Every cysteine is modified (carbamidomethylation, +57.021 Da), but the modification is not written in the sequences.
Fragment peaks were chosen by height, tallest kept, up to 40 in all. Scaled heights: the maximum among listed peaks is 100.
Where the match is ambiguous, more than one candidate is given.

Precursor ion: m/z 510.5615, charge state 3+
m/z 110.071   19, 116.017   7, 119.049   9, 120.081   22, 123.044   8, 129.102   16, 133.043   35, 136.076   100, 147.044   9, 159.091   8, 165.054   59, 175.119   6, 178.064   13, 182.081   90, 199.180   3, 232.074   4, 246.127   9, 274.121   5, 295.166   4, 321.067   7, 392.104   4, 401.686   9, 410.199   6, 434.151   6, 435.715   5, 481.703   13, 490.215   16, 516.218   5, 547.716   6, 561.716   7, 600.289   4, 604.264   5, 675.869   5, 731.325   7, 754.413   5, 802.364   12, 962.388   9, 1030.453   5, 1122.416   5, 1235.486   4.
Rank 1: HGK(gg)YMACCLLY - 99%
PTMs: a diglycine remnant of ubiquitin on K3
Calculated monoisotopic mass: 1528.6625 Da
Mass error: +0.1 ppm
Matched intensity: 61%
Cleavages seen: 7 of 10
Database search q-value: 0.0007
Observed mass: 1528.663 Da
Cleavage: one end was not made by the enzyme
Stretches of unproven order: H1-Y4
Marked peaks: 136.076 immonium Y; 182.081 y1; 133.043 immonium C(cam); 110.071 immonium H; 481.703 b7 2+; 802.364 b6; 962.388 b7; 246.127 int CL-CO; 401.686 b6 2+; 561.716 b8 2+; 321.067 int CC; 731.325 b5; 434.151 int CCL; 1122.416 b8; 274.121 int CL; 295.166 y2; 600.289 b4; 232.074 int AC; 392.104 int ACC

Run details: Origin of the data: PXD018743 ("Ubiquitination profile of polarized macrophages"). The sample was prepared from Mus musculus. Urea lysis, DTT reduction, iodoacetamide alkylation, trypsin digestion, C18 desalting, K-ε-GG antibody enrichment (PTMScan); nanoLC on 30 cm C18 column, Q Exactive Plus data-dependent top 10, positive mode. Sample conditions: material: macrophages; treatment: lipopolysaccharide; extract: K-ε-GG ubiquitin remnant peptide enrichment. For digestion, trypsin was used. Fragment ions were generated by HCD.